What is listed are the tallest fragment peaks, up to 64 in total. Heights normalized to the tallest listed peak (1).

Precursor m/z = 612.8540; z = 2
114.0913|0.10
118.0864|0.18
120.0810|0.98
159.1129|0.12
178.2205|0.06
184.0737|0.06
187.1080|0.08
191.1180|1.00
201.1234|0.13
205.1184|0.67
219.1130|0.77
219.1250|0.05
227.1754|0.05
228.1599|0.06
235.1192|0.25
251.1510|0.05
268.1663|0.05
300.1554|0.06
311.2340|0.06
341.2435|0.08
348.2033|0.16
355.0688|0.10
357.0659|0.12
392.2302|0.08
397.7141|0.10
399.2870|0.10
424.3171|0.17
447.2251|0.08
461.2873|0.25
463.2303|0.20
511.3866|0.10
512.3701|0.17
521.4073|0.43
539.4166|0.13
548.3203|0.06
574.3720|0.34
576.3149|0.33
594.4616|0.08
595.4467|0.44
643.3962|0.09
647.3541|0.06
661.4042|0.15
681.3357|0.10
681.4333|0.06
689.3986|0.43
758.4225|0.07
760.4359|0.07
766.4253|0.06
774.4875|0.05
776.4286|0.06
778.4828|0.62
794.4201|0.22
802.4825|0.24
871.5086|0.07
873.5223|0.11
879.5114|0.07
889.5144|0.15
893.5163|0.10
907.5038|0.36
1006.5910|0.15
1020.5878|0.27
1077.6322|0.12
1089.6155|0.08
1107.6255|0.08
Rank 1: FAIDPHLLLSV - 0.99
Chemical formula: C59H93N13O15 | Theoretical neutral mass: 1223.6914 Da | Precursor mass error: +1.7 ppm | Intensity explained: 64% | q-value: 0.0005 | Order not shown by the fragments: none
Fragment ions:
- y1, 118.0864
- y2, 205.1184
- y6, 681.4333
- y7, 778.4828
- y8, 893.5163
- y9, 1006.5910
- y10, 1077.6322
- b2, 219.1130
- b4, 447.2251
- b6, 681.3357
- b7, 794.4201
- b7++, 397.7141
- b8, 907.5038
- b9, 1020.5878
- b10, 1107.6255
- y2-H2O, 187.1080
- b10-H2O, 1089.6155
- a2, 191.1180
- a7, 766.4253
- a8, 879.5114
- int LS, 201.1234
- int LL, 227.1754
- int PH, 235.1192
- int HL, 251.1510
- int AID, 300.1554
- int PHL, 348.2033
- int PHLL, 461.2873
- int IDPH, 463.2303
- int PHLLL, 574.3720
- int PHLLLS, 661.4042
- imm. F, 120.0810

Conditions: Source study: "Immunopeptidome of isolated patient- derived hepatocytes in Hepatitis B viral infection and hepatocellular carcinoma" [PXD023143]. Taxonomy: Homo sapiens. The sample: extract: HLA-I bound peptides (immunoprecipitation). Sample preparation did not include digestion with a protease. The instrument in this experiment was Orbitrap Fusion Lumos; ions were fragmented by HCD.